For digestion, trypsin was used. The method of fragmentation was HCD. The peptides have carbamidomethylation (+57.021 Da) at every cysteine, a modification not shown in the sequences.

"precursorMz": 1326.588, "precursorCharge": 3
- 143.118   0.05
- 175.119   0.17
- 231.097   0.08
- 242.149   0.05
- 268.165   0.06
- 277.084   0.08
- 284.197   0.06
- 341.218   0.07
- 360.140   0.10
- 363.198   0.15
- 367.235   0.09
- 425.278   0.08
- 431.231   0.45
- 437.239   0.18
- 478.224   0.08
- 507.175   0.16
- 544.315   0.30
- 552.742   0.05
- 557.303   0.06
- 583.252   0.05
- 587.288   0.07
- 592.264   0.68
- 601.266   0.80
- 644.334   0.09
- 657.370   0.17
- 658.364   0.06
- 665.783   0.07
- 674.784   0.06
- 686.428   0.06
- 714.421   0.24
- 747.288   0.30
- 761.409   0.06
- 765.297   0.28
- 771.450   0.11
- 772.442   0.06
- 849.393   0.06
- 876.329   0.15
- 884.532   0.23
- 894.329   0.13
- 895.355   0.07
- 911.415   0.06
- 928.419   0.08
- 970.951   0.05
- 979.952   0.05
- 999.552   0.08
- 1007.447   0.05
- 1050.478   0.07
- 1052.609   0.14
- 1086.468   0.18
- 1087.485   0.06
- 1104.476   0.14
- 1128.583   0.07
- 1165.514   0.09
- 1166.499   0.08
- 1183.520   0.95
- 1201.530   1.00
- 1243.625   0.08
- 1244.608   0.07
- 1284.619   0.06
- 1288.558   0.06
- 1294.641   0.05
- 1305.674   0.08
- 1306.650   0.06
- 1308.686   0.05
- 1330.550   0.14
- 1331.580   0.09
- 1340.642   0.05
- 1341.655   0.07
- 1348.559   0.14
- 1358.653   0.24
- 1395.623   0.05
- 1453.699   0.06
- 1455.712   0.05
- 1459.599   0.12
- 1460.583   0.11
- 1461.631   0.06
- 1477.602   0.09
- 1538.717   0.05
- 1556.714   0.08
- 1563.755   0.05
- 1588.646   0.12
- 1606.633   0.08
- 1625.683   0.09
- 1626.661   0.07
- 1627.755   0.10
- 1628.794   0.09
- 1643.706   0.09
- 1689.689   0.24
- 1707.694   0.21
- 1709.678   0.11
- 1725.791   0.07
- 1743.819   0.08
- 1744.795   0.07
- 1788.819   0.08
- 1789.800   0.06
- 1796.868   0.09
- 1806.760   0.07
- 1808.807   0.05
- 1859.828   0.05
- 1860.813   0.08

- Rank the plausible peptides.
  {"(ac)-M(ox)IKLGLGIDEDDPTADDTSAAVTEEMPPLEGDDDTSR": "near certain"}

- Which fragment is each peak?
  1201.530 is y11, 1183.520 is y11-H2O, 601.266 is y11++, 592.264 is y11-H2O++, 431.231 is b3, 544.315 is b4, 747.288 is y7-H2O, 765.297 is y7, 1358.653 is b12, 714.421 is b6, 884.532 is b8, 1086.468 is y10-H2O, 437.239 is int PPLE, 175.119 is y1, 363.198 is y3, 876.329 is y8-H2O, 1104.476 is y10, 894.329 is y8, 771.450 is b7, 360.140 is int TEE, 367.235 is b3-CH4SO, 1243.625 is b11, 999.552 is b9, 231.097 is int TE, 478.224 is y4, 1341.655 is b12-H2O iso1, 1725.791 is b16-NH3, 341.218 is int LGLG, 1128.583 is b10, 1050.478 is b20-NH3++, 284.197 is int LGL, 1461.631 is y13, 686.428 is a6, 1340.642 is b12-H2O, 979.952 is b18++, 1294.641 is b12-CH4SO, 552.742 is y10++, 1455.712 is b13, 1538.717 is b14-H2O, 970.951 is b18-H2O++, 242.149 is int AAV